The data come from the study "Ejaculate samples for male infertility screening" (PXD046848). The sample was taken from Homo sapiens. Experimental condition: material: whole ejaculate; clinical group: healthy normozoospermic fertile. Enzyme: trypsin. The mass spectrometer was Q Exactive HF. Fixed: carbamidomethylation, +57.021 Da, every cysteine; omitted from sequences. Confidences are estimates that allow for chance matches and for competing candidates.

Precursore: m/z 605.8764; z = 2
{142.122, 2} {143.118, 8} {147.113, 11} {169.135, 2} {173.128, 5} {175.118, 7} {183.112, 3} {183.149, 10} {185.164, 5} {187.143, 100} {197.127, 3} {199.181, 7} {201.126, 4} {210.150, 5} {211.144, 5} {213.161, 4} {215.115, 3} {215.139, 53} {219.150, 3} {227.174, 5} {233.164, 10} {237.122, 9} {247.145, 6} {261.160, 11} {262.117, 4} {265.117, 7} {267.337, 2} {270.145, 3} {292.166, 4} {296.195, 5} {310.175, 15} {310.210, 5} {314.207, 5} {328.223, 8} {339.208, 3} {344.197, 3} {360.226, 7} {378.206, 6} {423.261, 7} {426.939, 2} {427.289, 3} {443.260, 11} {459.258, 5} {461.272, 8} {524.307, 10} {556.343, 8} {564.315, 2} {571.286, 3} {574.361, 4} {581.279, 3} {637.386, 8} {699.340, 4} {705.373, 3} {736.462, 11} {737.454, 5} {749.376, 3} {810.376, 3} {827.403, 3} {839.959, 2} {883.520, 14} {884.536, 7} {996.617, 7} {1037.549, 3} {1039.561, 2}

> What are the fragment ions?
147.113  y1
185.164  VI-CO internal
187.143  a2
197.127  b2-H2O
199.181  LL-CO internal
213.161  VI internal
215.139  b2
219.150  FV-CO internal
227.174  LL internal
233.164  LF-CO internal
247.145  FV internal
261.160  LF internal
292.166  y2-H2O
296.195  VIT-H2O internal
310.175  y2
310.210  b3-H2O
314.207  VIT internal
328.223  b3
360.226  y6-NH3++
423.261  y3
427.289  VITL internal
461.272  FVIT internal
524.307  y4
556.343  b5-H2O
574.361  b5
637.386  y5
736.462  y6
883.520  y7
996.617  y8

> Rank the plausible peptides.
1. TLLFVITLYK, firm